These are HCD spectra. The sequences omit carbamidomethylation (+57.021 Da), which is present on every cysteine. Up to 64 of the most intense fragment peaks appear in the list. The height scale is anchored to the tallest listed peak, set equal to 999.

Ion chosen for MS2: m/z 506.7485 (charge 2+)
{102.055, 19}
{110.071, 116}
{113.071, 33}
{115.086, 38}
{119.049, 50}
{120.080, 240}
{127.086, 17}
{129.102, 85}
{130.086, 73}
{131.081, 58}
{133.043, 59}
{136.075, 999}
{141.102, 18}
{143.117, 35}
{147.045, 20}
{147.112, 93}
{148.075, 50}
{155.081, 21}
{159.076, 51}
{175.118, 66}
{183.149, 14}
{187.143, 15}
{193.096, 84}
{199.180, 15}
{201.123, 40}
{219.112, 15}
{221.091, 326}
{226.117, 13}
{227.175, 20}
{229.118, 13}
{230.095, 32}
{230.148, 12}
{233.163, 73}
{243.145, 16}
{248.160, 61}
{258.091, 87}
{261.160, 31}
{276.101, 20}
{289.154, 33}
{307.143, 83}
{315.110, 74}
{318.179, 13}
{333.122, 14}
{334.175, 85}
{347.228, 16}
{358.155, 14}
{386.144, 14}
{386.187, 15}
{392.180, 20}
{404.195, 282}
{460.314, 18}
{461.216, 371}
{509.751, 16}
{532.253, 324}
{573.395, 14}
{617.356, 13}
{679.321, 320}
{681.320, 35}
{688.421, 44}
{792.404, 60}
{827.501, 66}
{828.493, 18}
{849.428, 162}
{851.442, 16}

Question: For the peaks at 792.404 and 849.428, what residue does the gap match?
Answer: Delta = 57.024; match: glycine (G) (residue mass 57.021).

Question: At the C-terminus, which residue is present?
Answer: K (lysine).

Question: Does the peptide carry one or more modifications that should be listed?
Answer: No modification to report.

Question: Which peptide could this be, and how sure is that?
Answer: {"YGLFAGPCK": "99%"}

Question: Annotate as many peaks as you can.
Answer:
* 120.08 = imm(F)
* 127.09 = GP-CO internal
* 129.10 = y1-H2O
* 130.09 = y1-NH3
* 133.04 = imm(C(cam))
* 136.08 = imm(Y)
* 147.11 = y1
* 155.08 = GP internal
* 193.10 = a2
* 219.11 = FA internal
* 221.09 = b2
* 226.12 = AGP internal
* 230.10 = PC-CO internal
* 233.16 = LF-CO internal
* 258.09 = PC internal
* 261.16 = LF internal
* 307.14 = y2
* 315.11 = GPC internal
* 318.18 = GLF internal
* 334.18 = b3
* 386.19 = y3-H2O
* 404.20 = y3
* 461.22 = y4
* 532.25 = y5
* 679.32 = y6
* 792.40 = y7
* 849.43 = y8

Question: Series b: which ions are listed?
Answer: b2 and b3.